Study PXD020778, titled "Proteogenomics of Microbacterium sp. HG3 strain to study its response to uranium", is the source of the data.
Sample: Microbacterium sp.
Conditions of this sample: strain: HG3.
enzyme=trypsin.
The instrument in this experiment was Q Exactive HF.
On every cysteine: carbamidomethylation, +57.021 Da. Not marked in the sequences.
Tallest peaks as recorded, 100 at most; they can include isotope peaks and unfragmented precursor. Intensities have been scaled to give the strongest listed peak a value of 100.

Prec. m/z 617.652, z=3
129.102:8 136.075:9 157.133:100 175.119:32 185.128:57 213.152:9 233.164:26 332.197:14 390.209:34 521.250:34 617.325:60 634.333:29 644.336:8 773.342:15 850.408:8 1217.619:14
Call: ALFIGDRLDTDIMGASR (prob. 0.90)
Theoretical neutral mass: 1849.9356 Da
Explained intensity: 70%
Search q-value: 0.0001
Residues the ladder does not order: A1-L2, I4-D9, T10-D11, G14-S16
What each peak is: 157.133 is a2, 185.128 is b2, 390.209 is y4, 521.250 is y5, 175.119 is y1, 634.333 is y6, 332.197 is b3, 1217.619 is b11, 850.408 is y8